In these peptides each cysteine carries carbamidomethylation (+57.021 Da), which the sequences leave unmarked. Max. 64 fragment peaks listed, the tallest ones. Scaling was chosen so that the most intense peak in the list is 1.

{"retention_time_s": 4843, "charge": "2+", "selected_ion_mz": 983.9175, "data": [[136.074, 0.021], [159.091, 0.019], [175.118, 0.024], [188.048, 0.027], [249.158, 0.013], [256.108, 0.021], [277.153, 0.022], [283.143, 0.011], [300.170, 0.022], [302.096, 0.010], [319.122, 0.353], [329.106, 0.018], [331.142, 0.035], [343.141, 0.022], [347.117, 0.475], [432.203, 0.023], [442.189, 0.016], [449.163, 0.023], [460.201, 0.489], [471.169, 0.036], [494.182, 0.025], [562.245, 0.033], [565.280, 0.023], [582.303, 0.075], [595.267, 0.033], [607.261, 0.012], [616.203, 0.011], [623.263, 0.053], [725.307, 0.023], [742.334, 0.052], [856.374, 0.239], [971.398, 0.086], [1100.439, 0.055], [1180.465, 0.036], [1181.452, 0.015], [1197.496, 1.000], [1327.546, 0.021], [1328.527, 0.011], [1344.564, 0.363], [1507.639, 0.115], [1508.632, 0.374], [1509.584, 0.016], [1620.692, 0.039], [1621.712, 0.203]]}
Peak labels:
mz,ion
136.074,Y immonium
159.091,W immonium
175.118,y1
249.158,int. LY-CO
277.153,int. LY
300.170,int. WL
319.122,a2
329.106,b2-H2O
347.117,b2
432.203,a3
442.189,b3-H2O
460.201,b3
565.280,y4-NH3
582.303,y4
595.267,a4
616.203,int. PEDNC
623.263,b4
725.307,y5-NH3
742.334,y5
856.374,y6
971.398,y7
1100.439,y8
1180.465,y9-NH3
1197.496,y9
1327.546,y10-NH3
1344.564,y10
1507.639,y11
Ranked matches: {"CWLYFPEDNCPFYR": "99%"}
Error: +1.3 ppm
Intensity explained: 80%
Bonds covered: 10 of 13
Stretches of unproven order: C1-W2, P11-Y13

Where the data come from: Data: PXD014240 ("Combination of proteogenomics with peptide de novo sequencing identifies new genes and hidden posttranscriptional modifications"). Organism(s): Sordaria macrospora. Experimental condition: strain: R19027 (wild type); genotype: wild type; genome: PRJNA391581; material: mycelium; time: 7 days; medium: BMM liquid medium; method: trypsin digestion, pH 8. Proteolysis: trypsin.